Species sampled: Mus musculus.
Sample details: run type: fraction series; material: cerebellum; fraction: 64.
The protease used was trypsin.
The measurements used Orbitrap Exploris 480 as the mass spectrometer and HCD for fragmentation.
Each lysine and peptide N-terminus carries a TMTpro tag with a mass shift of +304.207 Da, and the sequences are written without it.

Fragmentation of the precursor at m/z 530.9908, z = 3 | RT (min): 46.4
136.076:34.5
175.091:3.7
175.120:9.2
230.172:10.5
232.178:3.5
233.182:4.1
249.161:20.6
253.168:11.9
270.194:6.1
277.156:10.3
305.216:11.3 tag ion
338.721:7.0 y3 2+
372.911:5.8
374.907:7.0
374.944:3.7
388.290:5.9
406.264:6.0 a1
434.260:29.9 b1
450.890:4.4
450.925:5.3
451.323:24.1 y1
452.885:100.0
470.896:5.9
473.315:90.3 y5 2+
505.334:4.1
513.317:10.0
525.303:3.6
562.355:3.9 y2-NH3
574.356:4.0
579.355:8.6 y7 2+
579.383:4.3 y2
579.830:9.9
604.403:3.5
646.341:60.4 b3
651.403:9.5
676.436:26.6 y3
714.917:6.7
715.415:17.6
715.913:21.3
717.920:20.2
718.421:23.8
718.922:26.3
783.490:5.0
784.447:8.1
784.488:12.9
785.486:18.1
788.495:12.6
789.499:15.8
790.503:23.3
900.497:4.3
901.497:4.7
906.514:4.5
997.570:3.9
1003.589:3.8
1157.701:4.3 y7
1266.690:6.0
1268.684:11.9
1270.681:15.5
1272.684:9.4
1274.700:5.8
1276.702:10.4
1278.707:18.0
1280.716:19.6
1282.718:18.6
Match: EPDIRPQK (prob. 0.98)
Mods: only the fixed ones
Formula: C58[13C]14H121N15[15N]4O20
Monoisotopic mass: 1589.9386 Da
Share of listed intensity explained: 30%
Bond coverage: 5 of 7
Protein match: BRO1 domain-containing protein BROX (Brox, Q8K2Q7)
Protein's organism: Mus musculus
Neutral mass: 1589.951 Da
Order taken from the database: P2-D3, I4-R5